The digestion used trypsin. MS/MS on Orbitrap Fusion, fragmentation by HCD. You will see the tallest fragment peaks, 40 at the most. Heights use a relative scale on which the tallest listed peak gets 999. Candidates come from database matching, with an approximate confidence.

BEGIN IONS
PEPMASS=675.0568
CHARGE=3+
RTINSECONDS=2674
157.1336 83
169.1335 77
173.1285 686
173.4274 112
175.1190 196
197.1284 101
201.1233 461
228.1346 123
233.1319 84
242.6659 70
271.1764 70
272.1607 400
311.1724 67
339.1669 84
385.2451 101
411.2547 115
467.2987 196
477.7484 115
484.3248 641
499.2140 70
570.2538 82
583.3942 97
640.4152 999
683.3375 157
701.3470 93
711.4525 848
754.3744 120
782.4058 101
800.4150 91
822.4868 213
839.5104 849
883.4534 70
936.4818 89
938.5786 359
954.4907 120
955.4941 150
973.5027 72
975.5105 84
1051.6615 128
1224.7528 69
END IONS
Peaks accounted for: 175.12 = y1+ | 484.32 = y4+ | 242.67 = y4++ | 583.39 = y5+ | 640.42 = y6+ | 711.45 = y7+ | 839.51 = y8+ | 938.58 = y9+ | 1051.66 = y10+ | 201.12 = b2+ | 272.16 = b3+ | 385.25 = b4+ | 800.42 = b8+ | 271.18 = y2-NH3+ | 467.30 = y4-NH3+ | 822.49 = y8-NH3+ | 782.41 = b8-H2O+ | 883.45 = b9-H2O+ | 954.49 = b10-H2O+ | 173.13 = a2+ | 169.13 = VP-CO internal | 197.13 = VP internal | 228.13 = VQ internal
ID: TVAITDQATALVQAGVPVIR - 99%
Elemental formula: C89H155N25O28 | Mass error: +0.6 ppm | Intensity explained: 81% | Precursor neutral mass: 2022.149 Da | Stretches of unproven order: T1-V2, T5-A8, T9-A10, P17-I19